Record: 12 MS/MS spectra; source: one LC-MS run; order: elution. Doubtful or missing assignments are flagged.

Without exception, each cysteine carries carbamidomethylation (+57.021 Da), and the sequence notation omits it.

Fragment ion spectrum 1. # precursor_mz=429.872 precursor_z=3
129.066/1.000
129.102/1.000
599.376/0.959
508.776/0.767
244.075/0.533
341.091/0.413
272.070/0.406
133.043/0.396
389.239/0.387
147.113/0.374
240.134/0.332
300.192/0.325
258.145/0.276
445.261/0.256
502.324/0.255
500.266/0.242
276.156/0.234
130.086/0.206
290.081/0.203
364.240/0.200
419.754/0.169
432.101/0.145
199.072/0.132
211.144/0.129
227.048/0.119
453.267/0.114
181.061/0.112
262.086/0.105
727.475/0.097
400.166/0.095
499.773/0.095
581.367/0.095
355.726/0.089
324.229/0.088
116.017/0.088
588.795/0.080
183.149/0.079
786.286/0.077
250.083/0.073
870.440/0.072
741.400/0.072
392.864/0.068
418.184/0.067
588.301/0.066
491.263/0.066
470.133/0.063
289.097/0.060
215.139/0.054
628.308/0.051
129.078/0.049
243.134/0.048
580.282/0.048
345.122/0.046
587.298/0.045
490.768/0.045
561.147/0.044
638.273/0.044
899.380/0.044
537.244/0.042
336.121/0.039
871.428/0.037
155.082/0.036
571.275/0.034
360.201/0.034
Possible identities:
- ECCE(-18.01)KPLLEK: probable, 90%
Theoretical neutral mass: 1286.5999 Da; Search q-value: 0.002; Residues whose order the peaks leave open: E1-C2
Peak identities: y(1) +K at 147.113 | y(2) +E at 276.156 | y(3) +L at 389.239 | y(4) +L at 502.324 | y(5) +P at 599.376 | y(5)^2 at 300.192 | y(6) +K at 727.475 | y(6)^2 at 364.240 | y(7)^2 +E(-18.01) at 419.754 | y(8)^2 +C at 499.773 | b(2) +EC at 290.081 | b(4) +CE(-18.01) at 561.147 | b(5)^2 +K at 345.122 | b(6) +P at 786.286 | b(7) +L at 899.380 | y(1)-H2O at 129.102 | y(1)-NH3 at 130.086 | y(2)-H2O at 258.145 | y(5)-H2O at 581.367 | y(6)-NH3^2 at 355.726 | y(8)-H2O^2 at 490.768 | y(8)-NH3^2 at 491.263 | y(9)-NH3^2 at 571.275 | b(2)-H2O at 272.070 | b(3)-H2O at 432.101 | b(5)-H2O^2 at 336.121 | a(2) at 262.086 | int. PL-CO at 183.149 | int. PL at 211.144 | int. LE-CO at 215.139 | int. E(-18.01)K at 240.134 | int. LE at 243.134 | int. PLL at 324.229 | int. CE(-18.01)K at 400.166 | C(cam) immonium at 133.043

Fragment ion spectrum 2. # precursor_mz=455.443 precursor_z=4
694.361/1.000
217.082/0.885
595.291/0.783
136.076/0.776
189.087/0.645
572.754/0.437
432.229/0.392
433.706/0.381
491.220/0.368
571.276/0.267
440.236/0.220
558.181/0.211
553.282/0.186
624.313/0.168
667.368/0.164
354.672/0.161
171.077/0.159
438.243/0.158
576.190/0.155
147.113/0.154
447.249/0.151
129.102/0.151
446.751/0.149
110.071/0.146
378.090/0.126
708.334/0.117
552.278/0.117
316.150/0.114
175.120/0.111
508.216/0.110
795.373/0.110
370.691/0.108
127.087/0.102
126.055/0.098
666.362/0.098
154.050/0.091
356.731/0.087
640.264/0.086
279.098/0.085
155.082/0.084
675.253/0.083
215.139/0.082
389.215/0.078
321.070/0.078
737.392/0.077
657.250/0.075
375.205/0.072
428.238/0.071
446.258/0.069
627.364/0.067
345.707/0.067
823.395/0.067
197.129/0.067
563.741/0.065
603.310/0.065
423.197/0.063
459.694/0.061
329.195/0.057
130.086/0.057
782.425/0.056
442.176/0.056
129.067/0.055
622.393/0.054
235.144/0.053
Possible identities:
- CCGPTVYDASHMGHAR: secure, 99%
Theoretical neutral mass: 1817.7396 Da; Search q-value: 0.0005; Termini: one end was not made by the enzyme; Residues whose order the peaks leave open: P4-T5, G13-A15
Peak identities: y(1) +R at 175.120 | y(4) +GHA at 440.236 | y(5) +M at 571.276 | y(6) +H at 708.334 | y(6)^2 at 354.672 | y(7) +S at 795.373 | y(8)^2 +A at 433.706 | y(9)^2 +D at 491.220 | y(10)^2 +Y at 572.754 | b(2) +CC at 321.070 | b(3) +G at 378.090 | b(5) +PT at 576.190 | b(6) +V at 675.253 | y(10)-H2O^2 at 563.741 | b(5)-H2O at 558.181 | b(6)-H2O at 657.250 | H immonium at 110.071 | Y immonium at 136.076

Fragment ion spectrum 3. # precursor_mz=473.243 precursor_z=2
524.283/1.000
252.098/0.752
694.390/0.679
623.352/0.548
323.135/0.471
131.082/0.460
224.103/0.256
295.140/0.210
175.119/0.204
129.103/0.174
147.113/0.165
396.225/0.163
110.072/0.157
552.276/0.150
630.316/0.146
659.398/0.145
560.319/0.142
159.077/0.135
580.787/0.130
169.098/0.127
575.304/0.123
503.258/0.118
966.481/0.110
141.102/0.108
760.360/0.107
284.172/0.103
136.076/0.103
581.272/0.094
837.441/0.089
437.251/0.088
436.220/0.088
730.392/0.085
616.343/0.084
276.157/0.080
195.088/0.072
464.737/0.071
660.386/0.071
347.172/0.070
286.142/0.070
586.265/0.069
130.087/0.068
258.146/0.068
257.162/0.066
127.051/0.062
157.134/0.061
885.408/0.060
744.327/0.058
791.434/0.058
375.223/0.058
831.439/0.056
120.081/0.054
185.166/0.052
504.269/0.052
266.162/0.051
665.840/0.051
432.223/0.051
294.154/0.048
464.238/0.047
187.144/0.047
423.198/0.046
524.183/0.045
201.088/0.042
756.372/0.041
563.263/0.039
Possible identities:
- GN(-17.03)PAVSYVR: favoured, 75%
Peak identities: y(1) +R at 175.119 | y(3) +YV at 437.251 | y(4) +S at 524.283 | y(5) +V at 623.352 | y(6) +A at 694.390 | y(7)^2 +P at 396.225 | b(3) +GN(-17.03)P at 252.098 | b(4) +A at 323.135 | y(2)-NH3 at 257.162 | y(8)-NH3^2 at 436.220 | a(2) at 127.051 | a(3) at 224.103 | a(4) at 295.140 | prec-H2O^2 at 464.238 | int. PA-CO at 141.102 | int. PA at 169.098 | int. AVS at 258.146 | Y immonium at 136.076

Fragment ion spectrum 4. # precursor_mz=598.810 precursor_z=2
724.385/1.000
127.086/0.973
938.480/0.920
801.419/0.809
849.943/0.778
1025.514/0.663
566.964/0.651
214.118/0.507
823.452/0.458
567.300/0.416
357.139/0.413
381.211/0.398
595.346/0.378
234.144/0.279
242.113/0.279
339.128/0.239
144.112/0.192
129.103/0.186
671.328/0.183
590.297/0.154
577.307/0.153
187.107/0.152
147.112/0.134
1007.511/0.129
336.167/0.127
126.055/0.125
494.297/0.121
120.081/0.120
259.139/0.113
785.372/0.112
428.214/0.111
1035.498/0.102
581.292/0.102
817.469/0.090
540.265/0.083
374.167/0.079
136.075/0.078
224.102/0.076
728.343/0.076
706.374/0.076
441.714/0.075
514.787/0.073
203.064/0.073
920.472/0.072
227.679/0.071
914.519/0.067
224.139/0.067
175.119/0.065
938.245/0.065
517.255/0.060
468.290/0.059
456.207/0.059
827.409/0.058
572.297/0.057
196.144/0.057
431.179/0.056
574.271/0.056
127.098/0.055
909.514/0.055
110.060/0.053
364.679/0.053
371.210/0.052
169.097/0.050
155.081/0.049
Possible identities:
- K(+43.01)SDVETIFSK: favoured, 80%
- (+43.01)-KSDVETIFSK: outside chance, 10%
Same sequence; the site is what is uncertain.
Peak identities under the best match: y(1) +K at 147.112 | y(2) +S at 234.144 | y(3) +F at 381.211 | y(4) +I at 494.297 | y(5) +T at 595.346 | y(6) +E at 724.385 | y(7) +V at 823.452 | y(8) +D at 938.480 | y(9) +S at 1025.514 | b(2) +K(+43.01)S at 259.139 | b(3) +D at 374.167 | y(1)-H2O at 129.103 | y(6)-H2O at 706.374 | y(8)-H2O at 920.472 | y(9)-H2O at 1007.511 | b(2)-NH3 at 242.113 | b(3)-NH3 at 357.139 | b(4)-NH3 at 456.207 | a(1) at 144.112 | prec-NH3^2 at 590.297 | int. SD at 203.064 | int. SDVE at 431.179 | F immonium at 120.081

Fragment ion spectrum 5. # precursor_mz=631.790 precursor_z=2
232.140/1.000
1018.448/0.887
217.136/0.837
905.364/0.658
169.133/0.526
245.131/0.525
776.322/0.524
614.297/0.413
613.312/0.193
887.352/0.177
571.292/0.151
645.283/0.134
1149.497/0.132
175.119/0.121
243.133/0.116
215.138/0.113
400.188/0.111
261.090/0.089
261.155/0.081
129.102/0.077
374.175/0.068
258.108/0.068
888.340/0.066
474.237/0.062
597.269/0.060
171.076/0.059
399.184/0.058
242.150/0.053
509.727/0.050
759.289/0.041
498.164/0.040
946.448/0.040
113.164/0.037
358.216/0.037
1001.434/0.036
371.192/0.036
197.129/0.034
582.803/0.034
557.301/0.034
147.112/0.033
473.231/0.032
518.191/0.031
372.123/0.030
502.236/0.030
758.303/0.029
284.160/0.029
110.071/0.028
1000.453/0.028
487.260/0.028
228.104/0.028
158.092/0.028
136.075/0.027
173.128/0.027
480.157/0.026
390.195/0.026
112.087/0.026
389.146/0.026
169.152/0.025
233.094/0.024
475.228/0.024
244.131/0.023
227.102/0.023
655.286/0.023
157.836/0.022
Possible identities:
- LMIEMDGT(-18.01)ENK: favoured, 70%
- LMIEMD(-18.01)GTENK: outside chance, 15%
Same sequence; the site is what is uncertain.
Peak identities under the best match: y(1) +K at 147.112 | y(2) +N at 261.155 | y(3) +E at 390.195 | y(4) +T(-18.01) at 473.231 | y(6) +DG at 645.283 | y(7) +M at 776.322 | y(8) +E at 905.364 | y(9) +I at 1018.448 | y(9)^2 at 509.727 | y(10) +M at 1149.497 | b(2) +LM at 245.131 | b(3) +I at 358.216 | b(4) +E at 487.260 | y(1)-H2O at 129.102 | y(2)-NH3 at 244.131 | y(7)-NH3 at 759.289 | y(8)-H2O at 887.352 | y(8)-NH3 at 888.340 | a(2) at 217.136 | int. IE-CO at 215.138 | int. EM-CO at 233.094 | int. IE at 243.133 | int. EM at 261.090 | int. MIE at 374.175

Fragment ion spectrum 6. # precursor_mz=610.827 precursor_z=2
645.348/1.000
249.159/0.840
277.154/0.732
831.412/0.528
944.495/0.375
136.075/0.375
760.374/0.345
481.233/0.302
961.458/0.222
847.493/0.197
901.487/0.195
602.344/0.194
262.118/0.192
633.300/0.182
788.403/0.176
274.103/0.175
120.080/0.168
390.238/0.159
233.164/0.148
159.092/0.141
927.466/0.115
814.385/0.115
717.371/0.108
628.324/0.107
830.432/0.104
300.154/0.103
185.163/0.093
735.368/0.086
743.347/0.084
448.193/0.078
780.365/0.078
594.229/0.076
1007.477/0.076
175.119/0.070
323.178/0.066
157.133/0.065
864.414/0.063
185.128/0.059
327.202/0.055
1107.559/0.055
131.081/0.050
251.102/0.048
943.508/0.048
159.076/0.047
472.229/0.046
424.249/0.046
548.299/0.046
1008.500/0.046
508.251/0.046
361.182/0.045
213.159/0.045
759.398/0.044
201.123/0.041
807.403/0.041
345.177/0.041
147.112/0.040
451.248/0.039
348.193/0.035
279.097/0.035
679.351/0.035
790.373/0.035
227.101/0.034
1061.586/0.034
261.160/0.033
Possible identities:
- LYLADPMK(+43.01)AR: probable, 90%
Theoretical neutral mass: 1219.6383 Da; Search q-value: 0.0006; Residues whose order the peaks leave open: M7-A9
Peak identities: y(1) +R at 175.119 | y(4) +MK(+43.01)A at 548.299 | y(5) +P at 645.348 | y(5)^2 at 323.178 | y(6) +D at 760.374 | y(7) +A at 831.412 | y(8) +L at 944.495 | y(9) +Y at 1107.559 | b(2) +LY at 277.154 | b(3) +L at 390.238 | y(5)-NH3 at 628.324 | y(6)-NH3 at 743.347 | y(7)-NH3 at 814.385 | y(8)-NH3 at 927.466 | a(2) at 249.159 | int. LA-CO at 157.133 | int. LA at 185.128 | int. LAD at 300.154 | int. YLA at 348.193 | Y immonium at 136.075

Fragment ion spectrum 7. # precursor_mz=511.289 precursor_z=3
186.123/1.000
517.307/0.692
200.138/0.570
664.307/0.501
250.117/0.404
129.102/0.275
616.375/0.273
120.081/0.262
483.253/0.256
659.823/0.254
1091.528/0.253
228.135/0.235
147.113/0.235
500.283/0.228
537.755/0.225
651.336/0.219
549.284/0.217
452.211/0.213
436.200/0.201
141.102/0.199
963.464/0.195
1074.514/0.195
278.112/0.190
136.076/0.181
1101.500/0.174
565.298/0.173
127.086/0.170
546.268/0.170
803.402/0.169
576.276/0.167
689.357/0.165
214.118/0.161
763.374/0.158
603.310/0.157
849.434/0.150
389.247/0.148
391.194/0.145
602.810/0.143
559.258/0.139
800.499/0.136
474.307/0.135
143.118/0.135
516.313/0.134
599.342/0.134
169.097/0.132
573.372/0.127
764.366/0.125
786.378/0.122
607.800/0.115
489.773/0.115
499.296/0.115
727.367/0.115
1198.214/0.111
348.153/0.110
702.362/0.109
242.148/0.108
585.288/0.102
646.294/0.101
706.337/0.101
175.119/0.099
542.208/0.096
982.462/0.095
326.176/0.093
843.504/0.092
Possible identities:
- NYIQGINLVQAK(+43.01)K: probable, 90%
Theoretical neutral mass: 1530.8518 Da; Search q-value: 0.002; Residues whose order the peaks leave open: N1-Y2, Q4-G5, A11-K12
Peak identities: y(1) +K at 147.113 | y(3) +AK(+43.01) at 389.247 | y(4) +Q at 517.307 | y(5) +V at 616.375 | y(7) +NL at 843.504 | b(2) +NY at 278.112 | b(3) +I at 391.194 | b(5) +QG at 576.276 | b(6) +I at 689.357 | b(7) +N at 803.402 | y(1)-H2O at 129.102 | y(4)-H2O at 499.296 | y(4)-NH3 at 500.283 | y(5)-NH3 at 599.342 | b(7)-NH3 at 786.378 | a(2) at 250.117 | Y immonium at 136.076

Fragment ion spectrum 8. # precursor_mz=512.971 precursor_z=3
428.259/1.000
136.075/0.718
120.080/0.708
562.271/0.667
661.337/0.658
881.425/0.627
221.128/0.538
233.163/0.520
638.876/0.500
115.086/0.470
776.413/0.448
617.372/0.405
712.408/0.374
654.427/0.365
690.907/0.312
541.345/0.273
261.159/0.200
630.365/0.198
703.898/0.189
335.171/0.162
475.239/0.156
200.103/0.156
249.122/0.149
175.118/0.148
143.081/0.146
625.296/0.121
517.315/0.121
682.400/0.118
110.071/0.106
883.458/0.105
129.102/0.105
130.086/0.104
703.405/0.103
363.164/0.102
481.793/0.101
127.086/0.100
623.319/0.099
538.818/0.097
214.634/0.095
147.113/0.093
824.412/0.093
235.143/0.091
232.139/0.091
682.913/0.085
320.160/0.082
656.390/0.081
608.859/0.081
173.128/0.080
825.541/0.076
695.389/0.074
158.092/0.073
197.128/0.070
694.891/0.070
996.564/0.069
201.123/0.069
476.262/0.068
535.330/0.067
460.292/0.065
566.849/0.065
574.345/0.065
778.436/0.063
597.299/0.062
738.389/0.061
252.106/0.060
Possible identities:
- IFTVNHK(+43.01)LLPVGR: favoured, 65%
- (+43.01)-IFTVNHKLLPVGR: outside chance, 5%
Same sequence; the site is what is uncertain.
Peak identities under the best match: y(1) +R at 175.118 | y(2) +G at 232.139 | y(4) +PV at 428.259 | y(4)^2 at 214.634 | y(5) +L at 541.345 | y(6) +L at 654.427 | y(8)^2 +HK(+43.01) at 481.793 | y(9)^2 +N at 538.818 | y(11)^2 +TV at 638.876 | y(12)^2 +F at 712.408 | b(2) +IF at 261.159 | b(8) at 996.564 | y(1)-NH3 at 158.092 | y(11)-NH3^2 at 630.365 | y(12)-H2O^2 at 703.405 | y(12)-NH3^2 at 703.898 | a(2) at 233.163 | int. HK(+43.01)LL at 535.330 | H immonium at 110.071 | F immonium at 120.080

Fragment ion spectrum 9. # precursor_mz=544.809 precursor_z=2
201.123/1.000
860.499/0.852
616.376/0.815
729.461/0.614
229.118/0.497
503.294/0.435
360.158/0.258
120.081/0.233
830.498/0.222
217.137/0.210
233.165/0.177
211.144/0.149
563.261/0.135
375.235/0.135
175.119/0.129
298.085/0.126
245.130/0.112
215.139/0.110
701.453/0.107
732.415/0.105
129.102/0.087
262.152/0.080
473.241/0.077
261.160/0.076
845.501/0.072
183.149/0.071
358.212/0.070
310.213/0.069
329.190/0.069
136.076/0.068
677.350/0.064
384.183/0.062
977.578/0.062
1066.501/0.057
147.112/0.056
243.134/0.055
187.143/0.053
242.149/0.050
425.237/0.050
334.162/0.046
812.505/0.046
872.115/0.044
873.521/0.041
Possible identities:
- DIMLLQLSR: secure, 99%
Theoretical neutral mass: 1087.6060 Da; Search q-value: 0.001; Termini: one end was not made by the enzyme; Residues whose order the peaks leave open: D1-I2
Peak identities: y(1) +R at 175.119 | y(2) +S at 262.152 | y(3) +L at 375.235 | y(4) +Q at 503.294 | y(5) +L at 616.376 | y(6) +L at 729.461 | y(7) +M at 860.499 | b(2) +DI at 229.118 | b(3) +M at 360.158 | b(4) +L at 473.241 | y(3)-NH3 at 358.212 | a(2) at 201.123 | int. IM-CO at 217.137 | int. LQ at 242.149 | int. IM at 245.130

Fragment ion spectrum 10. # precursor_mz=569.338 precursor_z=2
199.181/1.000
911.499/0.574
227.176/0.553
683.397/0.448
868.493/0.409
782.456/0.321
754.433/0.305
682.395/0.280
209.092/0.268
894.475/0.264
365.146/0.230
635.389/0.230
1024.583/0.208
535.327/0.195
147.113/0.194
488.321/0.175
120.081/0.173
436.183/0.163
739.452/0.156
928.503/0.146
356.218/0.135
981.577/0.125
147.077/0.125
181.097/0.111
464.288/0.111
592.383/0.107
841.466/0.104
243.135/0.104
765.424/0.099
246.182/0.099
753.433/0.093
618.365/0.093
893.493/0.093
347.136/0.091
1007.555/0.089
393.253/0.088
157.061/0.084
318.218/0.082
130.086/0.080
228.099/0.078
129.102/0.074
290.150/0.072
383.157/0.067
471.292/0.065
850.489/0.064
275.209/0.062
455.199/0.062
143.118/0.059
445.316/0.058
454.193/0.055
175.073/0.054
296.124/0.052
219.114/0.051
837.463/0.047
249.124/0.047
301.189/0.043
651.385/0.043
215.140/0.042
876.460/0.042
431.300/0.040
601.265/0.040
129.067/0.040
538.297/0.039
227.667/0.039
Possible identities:
- ILEFFGLK(+43.01)K: probable, 90%
Theoretical neutral mass: 1136.6594 Da; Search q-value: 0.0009; Residues whose order the peaks leave open: none
Peak identities: y(1) +K at 147.113 | y(2) +K(+43.01) at 318.218 | y(3) +L at 431.300 | y(4) +G at 488.321 | y(5) +F at 635.389 | y(6) +F at 782.456 | y(7) +E at 911.499 | y(8) +L at 1024.583 | b(2) +IL at 227.176 | b(3) +E at 356.218 | y(1)-H2O at 129.102 | y(1)-NH3 at 130.086 | y(2)-NH3 at 301.189 | y(4)-NH3 at 471.292 | y(5)-NH3 at 618.365 | y(6)-NH3 at 765.424 | y(7)-H2O at 893.493 | y(7)-NH3 at 894.475 | y(8)-NH3 at 1007.555 | a(2) at 199.181 | int. LE-CO at 215.140 | int. LE at 243.135 | F immonium at 120.081

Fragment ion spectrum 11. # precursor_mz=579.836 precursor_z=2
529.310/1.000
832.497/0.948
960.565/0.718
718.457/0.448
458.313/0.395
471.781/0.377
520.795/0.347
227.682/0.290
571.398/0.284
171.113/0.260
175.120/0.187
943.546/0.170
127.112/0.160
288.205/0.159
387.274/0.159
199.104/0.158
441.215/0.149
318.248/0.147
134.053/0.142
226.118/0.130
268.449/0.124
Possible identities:
- TPQNFLAVLR: secure, 99%
Theoretical neutral mass: 1157.6557 Da; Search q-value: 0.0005; Termini: one end was not made by the enzyme; Residues whose order the peaks leave open: none
Peak identities: y(1) +R at 175.120 | y(2) +L at 288.205 | y(3) +V at 387.274 | y(4) +A at 458.313 | y(5) +L at 571.398 | y(6) +F at 718.457 | y(7) +N at 832.497 | y(8) +Q at 960.565 | y(9)^2 +P at 529.310 | b(2) +TP at 199.104 | b(4) +QN at 441.215 | y(8)-NH3 at 943.546 | y(9)-NH3^2 at 520.795 | a(2) at 171.113 | int. PQ at 226.118

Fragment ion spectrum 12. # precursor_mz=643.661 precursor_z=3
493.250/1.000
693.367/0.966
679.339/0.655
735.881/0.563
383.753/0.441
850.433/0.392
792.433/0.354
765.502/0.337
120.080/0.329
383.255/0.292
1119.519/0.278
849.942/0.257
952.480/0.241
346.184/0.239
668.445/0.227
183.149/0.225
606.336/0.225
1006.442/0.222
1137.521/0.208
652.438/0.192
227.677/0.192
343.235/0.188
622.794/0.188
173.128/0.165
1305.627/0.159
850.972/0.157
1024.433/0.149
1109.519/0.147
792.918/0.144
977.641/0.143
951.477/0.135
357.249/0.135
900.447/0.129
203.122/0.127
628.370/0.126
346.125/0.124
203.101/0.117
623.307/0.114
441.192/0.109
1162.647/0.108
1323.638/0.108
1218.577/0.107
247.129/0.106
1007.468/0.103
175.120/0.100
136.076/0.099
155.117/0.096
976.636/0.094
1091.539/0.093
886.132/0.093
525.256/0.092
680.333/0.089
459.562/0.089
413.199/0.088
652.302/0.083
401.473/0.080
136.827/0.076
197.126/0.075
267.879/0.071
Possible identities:
- ETDLLLDDSLVSIFGNR plus a sodium ion in place of a proton (+21.982 Da), site not determined: probable, 90%
Peak identities: y(1) +R at 175.120 | y(3) +GN at 346.184 | y(4) +F at 493.250 | y(4)^2 at 247.129 | y(5) +I at 606.336 | y(6) +S at 693.367 | y(7) +V at 792.433 | y(11)^2 at 622.794 | y(12)^2 +L at 679.339 | y(13)^2 +L at 735.881 | y(15)^2 +DL at 849.942 | y(16)^2 +T at 900.447 | b(3) +ETD at 346.125 | b(9) at 1024.433 | b(10) +L at 1137.521 | b(12) +VS at 1323.638 | b(4)-H2O at 441.192 | b(9)-H2O at 1006.442 | b(10)-H2O at 1119.519 | b(11)-H2O at 1218.577 | b(12)-H2O at 1305.627 | a(2) at 203.101 | F immonium at 120.080

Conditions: The material is from Homo sapiens. The sample: material: colon biopsy tissue; clinical group: severe ulcerative colitis; treatment: none (no infliximab history). Proteins were cut into peptides with trypsin. Spectra were acquired by HCD fragmentation; the instrument was Orbitrap Exploris 480.